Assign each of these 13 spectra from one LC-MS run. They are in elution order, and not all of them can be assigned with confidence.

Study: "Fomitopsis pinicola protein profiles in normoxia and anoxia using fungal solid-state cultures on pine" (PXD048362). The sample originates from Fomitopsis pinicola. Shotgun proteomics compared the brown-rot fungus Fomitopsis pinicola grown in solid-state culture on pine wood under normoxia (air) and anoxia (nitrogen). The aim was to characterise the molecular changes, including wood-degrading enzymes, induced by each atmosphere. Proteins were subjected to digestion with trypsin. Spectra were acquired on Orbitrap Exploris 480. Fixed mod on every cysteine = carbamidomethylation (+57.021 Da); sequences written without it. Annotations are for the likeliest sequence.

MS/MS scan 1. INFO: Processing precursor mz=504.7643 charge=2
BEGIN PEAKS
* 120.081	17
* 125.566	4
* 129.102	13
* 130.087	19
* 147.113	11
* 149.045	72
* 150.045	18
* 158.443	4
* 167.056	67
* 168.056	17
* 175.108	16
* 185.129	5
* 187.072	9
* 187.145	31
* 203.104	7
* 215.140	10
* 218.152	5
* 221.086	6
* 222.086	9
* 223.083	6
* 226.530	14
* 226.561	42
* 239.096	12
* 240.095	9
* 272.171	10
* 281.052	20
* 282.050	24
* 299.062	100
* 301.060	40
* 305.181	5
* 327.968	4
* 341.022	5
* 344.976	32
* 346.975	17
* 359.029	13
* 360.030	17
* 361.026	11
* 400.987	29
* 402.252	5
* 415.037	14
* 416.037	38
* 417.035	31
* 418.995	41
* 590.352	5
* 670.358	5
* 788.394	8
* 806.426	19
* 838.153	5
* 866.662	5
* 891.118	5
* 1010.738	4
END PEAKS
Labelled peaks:
129.102  y(1)-H2O
130.087  y(1)-NH3
147.113  y(1)
175.108  a(2)
203.104  b(2)
218.152  y(2)
305.181  y(3)
590.352  y(6)
806.426  y(8)
Likeliest peptide: TTSEITASAK
Probability: 90%
Elemental formula: C41H73N11O18 | Monoisotopic mass: 1007.5135 Da | Explained intensity: 11% | Measured neutral mass: 1007.514 Da

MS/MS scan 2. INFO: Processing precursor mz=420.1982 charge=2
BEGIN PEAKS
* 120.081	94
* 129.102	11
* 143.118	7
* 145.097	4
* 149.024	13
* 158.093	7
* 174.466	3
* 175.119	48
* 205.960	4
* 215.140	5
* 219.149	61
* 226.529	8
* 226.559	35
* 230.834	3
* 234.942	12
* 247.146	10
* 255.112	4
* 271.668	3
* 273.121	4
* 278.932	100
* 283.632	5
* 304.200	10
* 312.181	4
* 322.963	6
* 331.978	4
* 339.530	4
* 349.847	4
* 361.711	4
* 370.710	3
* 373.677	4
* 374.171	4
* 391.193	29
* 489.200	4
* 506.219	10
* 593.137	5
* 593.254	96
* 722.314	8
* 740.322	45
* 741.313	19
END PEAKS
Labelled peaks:
120.081  F immonium
158.093  y(1)-NH3
175.119  y(1)
219.149  a(2)
247.146  b(2)
273.121  y(2)-NH3
374.171  y(3)-NH3
391.193  y(3)
489.200  y(4)-NH3
506.219  y(4)
593.254  y(5)
722.314  y(6)-H2O
740.322  y(6)
Likeliest peptide: VFSDTDR
Probability: 99%
Elemental formula: C35H54N10O14 | Monoisotopic mass: 838.3821 Da | Explained intensity: 60% | Measured neutral mass: 838.382 Da

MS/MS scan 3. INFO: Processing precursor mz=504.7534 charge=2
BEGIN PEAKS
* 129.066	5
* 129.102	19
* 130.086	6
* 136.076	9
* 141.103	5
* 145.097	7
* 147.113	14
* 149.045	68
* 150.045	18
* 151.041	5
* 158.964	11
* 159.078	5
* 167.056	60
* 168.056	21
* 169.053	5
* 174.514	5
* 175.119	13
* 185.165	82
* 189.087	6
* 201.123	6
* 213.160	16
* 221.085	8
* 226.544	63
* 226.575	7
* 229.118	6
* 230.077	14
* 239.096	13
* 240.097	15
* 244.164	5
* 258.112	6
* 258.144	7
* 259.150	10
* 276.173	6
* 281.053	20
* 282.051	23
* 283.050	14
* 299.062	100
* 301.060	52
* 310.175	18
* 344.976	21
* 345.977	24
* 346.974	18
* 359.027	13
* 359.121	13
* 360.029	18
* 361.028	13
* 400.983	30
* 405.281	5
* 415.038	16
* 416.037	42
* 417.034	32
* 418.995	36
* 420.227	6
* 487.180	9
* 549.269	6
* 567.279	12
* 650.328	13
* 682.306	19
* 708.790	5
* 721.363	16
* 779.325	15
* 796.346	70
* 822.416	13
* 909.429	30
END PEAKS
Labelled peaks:
129.102  y(1)-H2O
130.086  y(1)-NH3
136.076  Y immonium
147.113  y(1)
185.165  a(2)
213.160  b(2)
310.175  y(2)
359.121  internal-NDE
420.227  y(3)-H2O
487.180  internal-NDEQ
549.269  y(4)-H2O
567.279  y(4)
682.306  y(5)
779.325  y(6)-NH3
796.346  y(6)
909.429  y(7)
Likeliest peptide: VLNDEQYK
Probability: 99%
Elemental formula: C44H69N11O16 | Monoisotopic mass: 1007.4924 Da | Explained intensity: 27% | Measured neutral mass: 1007.492 Da

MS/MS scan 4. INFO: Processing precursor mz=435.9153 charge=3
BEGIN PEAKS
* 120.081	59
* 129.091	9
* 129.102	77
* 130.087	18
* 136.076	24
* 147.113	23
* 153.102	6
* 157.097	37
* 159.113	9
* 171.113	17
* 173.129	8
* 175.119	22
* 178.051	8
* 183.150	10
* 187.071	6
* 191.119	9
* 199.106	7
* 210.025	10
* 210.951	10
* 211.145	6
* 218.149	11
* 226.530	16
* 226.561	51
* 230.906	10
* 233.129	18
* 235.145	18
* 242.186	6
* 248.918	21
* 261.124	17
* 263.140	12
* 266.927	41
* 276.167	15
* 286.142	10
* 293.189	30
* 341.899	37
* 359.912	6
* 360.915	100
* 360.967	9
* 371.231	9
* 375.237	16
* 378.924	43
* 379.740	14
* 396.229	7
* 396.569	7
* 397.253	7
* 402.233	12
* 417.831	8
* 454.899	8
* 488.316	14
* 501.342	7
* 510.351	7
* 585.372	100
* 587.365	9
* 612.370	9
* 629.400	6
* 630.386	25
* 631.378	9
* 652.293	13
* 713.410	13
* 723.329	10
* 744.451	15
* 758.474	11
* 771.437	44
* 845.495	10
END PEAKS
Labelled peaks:
129.102  y(1)-H2O
130.087  y(1)-NH3
136.076  Y immonium
147.113  y(1)
171.113  a(2)
199.106  b(2)
397.253  y(3)
402.233  y(10)(3+)
744.451  y(6)
845.495  y(7)
Likeliest peptide: TPYVTPHILHK
Probability: 90%
Elemental formula: C62H96N16O15 | Monoisotopic mass: 1304.7241 Da | Explained intensity: 17% | Measured neutral mass: 1304.724 Da

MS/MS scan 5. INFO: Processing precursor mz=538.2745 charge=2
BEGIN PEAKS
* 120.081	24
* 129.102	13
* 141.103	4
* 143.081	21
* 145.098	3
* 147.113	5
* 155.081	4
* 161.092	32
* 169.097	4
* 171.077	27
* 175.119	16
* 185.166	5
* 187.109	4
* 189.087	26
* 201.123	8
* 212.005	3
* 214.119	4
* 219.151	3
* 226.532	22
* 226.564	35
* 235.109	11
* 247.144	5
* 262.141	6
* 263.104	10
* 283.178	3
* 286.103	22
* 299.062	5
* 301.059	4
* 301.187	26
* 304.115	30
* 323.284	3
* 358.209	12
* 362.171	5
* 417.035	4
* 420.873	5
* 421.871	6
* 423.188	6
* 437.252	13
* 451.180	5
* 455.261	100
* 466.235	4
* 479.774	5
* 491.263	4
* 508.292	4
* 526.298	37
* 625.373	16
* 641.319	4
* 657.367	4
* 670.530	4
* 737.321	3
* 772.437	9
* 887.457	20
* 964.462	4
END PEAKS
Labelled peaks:
120.081  F immonium
129.102  y(1)-H2O
141.103  internal-AP-CO
147.113  y(1)
155.081  internal-PG
161.092  a(2)
169.097  internal-AP
171.077  b(2)-H2O
187.109  y(2)-NH3
189.087  b(2)
219.151  internal-FV-CO
235.109  internal-DF-CO
247.144  internal-FV
263.104  internal-DF
283.178  y(3)-H2O
286.103  b(3)-H2O
301.187  y(3)
304.115  b(3)
358.209  y(4)
362.171  internal-DFV
423.188  a(4)
451.180  b(4)
455.261  y(5)
526.298  y(6)
625.373  y(7)
772.437  y(8)
887.457  y(9)
Likeliest peptide: STDFVAPGPGK
Probability: 99%
Elemental formula: C48H74N12O16 | Monoisotopic mass: 1074.5346 Da | Explained intensity: 70% | Measured neutral mass: 1074.534 Da

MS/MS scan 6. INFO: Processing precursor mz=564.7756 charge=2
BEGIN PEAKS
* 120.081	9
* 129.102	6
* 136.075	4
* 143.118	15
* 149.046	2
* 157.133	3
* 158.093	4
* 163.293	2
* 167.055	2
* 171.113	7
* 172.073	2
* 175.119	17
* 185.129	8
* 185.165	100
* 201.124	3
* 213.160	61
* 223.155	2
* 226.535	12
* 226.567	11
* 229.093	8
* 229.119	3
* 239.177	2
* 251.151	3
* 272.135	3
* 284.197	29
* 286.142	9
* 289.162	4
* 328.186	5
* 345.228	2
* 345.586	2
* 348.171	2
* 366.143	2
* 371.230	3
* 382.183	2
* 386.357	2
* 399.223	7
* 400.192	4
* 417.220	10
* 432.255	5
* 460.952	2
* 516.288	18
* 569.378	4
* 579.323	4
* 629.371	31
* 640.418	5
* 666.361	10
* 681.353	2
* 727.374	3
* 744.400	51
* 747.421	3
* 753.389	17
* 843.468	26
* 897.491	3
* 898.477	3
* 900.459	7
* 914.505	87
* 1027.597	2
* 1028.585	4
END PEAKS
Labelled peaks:
120.081  F immonium
158.093  y(1)-NH3
175.119  y(1)
229.093  b(3)
345.228  y(3)
432.255  y(4)
579.323  y(5)
666.361  y(6)
753.389  y(7)
900.459  y(8)
Likeliest peptide: GGNFSSFSGLR
Probability: 90%
Elemental formula: C49H73N15O16 | Monoisotopic mass: 1127.5360 Da | Explained intensity: 13% | Measured neutral mass: 1127.537 Da
Probably co-isolated: VIAVDIVQNR (2+, m/z 563.83): b(2) 213.160, b(3) 284.197, y(2) 289.162, y(3) 417.220, y(4) 516.288, y(5) 629.371, y(6) 744.400, y(7) 843.468, y(8) 914.505

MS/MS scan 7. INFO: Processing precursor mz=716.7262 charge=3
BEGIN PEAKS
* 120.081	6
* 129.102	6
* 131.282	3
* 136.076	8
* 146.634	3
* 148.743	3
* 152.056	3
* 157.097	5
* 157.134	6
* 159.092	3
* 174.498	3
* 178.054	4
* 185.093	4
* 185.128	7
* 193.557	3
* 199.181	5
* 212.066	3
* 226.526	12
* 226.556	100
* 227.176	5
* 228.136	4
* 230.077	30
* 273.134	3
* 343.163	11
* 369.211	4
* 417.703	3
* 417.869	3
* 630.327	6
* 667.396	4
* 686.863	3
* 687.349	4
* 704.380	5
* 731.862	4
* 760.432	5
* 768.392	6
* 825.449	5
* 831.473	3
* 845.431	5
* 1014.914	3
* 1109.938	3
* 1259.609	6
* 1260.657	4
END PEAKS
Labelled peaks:
129.102  y(1)-H2O
136.076  Y immonium
157.134  a(2)
185.128  b(2)
369.211  b(4)-H2O
630.327  y(12)(2+)
686.863  y(13)(2+)
760.432  y(7)
768.392  y(14)(2+)
831.473  y(8)
1259.609  y(12)
Likeliest peptide: LATTLIYLGENQAAVESARK
Probability: 90%
Elemental formula: C94H158N26O31 | Monoisotopic mass: 2147.1586 Da | Explained intensity: 19% | Measured neutral mass: 2147.157 Da

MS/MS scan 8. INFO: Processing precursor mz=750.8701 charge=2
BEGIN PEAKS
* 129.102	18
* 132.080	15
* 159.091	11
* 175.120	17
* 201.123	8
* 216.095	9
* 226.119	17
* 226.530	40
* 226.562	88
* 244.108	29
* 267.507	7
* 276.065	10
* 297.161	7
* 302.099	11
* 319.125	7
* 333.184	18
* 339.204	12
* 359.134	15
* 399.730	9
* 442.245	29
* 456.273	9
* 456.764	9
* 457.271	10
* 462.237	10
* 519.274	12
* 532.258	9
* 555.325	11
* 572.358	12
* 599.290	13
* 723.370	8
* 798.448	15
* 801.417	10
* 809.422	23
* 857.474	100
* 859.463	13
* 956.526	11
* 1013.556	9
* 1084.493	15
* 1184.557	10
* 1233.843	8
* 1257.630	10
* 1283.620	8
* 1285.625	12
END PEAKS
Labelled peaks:
129.102  y(1)-H2O
159.091  W immonium
244.108  b(2)
302.099  internal-DEG
339.204  internal-PQL
359.134  b(3)
519.274  y(5)
857.474  y(8)
956.526  y(9)
1013.556  y(10)
1257.630  y(12)
Likeliest peptide: GWDEGVPQLSVGEK
Probability: 90%
Elemental formula: C66H101N17O23 | Monoisotopic mass: 1499.7256 Da | Explained intensity: 33% | Measured neutral mass: 1499.726 Da

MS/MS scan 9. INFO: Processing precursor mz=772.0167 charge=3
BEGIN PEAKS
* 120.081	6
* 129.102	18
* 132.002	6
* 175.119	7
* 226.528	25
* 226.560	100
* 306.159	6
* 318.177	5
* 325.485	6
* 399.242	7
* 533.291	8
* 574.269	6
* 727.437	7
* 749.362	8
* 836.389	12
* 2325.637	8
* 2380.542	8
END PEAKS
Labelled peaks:
175.119  y(1)
306.159  y(2)
533.291  y(4)
727.437  b(7)
749.362  y(6)
836.389  y(7)
Likeliest peptide: GTLKVDIEDM[Oxidation]DNMSTDNLMR
Probability: 60%
Next best: GTLKVDIEDMDNM[Oxidation]STDNLMR - 30%
Measured neutral mass: 2313.028 Da

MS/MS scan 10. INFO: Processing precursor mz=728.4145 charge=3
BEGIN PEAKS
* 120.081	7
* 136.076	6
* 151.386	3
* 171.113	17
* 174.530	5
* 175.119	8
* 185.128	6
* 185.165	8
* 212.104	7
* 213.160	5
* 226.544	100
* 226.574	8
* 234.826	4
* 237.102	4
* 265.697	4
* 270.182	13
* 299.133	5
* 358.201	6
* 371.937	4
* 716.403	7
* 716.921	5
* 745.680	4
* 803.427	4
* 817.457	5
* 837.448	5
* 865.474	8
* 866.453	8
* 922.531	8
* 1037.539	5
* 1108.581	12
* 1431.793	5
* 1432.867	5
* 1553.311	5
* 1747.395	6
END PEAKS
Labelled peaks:
171.113  b(2)
175.119  y(1)
270.182  b(3)
299.133  internal-PNS
716.403  y(14)(2+)
865.474  y(17)(2+)
922.531  y(9)
1037.539  y(10)
1108.581  y(11)
1431.793  y(14)
Likeliest peptide: VAVIAPNSPLIADAHQGVLAAR
Probability: 90%
Elemental formula: C97H163N29O28 | Monoisotopic mass: 2182.2222 Da | Explained intensity: 28% | Measured neutral mass: 2182.222 Da

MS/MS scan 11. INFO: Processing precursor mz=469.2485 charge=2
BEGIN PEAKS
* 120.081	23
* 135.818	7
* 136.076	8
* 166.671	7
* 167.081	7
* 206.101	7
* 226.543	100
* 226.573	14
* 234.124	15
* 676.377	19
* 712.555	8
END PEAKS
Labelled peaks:
120.081  F immonium
234.124  a(2)
676.377  y(6)
Likeliest peptide: FNPFSAVR
Probability: 60%
Measured neutral mass: 936.482 Da

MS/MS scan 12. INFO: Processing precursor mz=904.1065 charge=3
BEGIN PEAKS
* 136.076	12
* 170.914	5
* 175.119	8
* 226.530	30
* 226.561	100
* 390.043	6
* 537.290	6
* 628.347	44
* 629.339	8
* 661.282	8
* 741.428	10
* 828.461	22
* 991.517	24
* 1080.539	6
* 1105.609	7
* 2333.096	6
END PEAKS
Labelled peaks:
136.076  Y immonium
175.119  y(1)
628.347  y(5)
661.282  internal-PDVAYD
741.428  y(6)
828.461  y(7)
991.517  y(8)
1080.539  b(11)
Likeliest peptide: ELGQAAQPDVAYDTM[Oxidation]IYSIPEVQR
Probability: 90%
Elemental formula: C118H184N30O41S | Monoisotopic mass: 2709.2956 Da | Explained intensity: 44% | Measured neutral mass: 2709.298 Da

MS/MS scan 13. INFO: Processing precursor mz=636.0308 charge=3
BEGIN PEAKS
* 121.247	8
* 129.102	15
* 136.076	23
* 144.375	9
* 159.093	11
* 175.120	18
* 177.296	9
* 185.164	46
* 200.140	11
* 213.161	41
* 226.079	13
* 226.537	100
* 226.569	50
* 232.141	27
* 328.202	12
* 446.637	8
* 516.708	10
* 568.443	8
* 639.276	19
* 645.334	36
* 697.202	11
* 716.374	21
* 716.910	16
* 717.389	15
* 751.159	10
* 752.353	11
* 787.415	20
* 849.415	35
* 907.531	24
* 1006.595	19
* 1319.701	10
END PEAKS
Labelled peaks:
175.120  y(1)
232.141  y(2)
645.334  y(7)
716.374  y(8)
716.910  y(15)-H2O(2+)
787.415  y(9)
907.531  b(9)
1006.595  b(10)
Likeliest peptide: SPLTGQPIIVIAAGGIADGR
Probability: 90%
Elemental formula: C84H144N24O26 | Monoisotopic mass: 1905.0684 Da | Explained intensity: 27% | Measured neutral mass: 1905.071 Da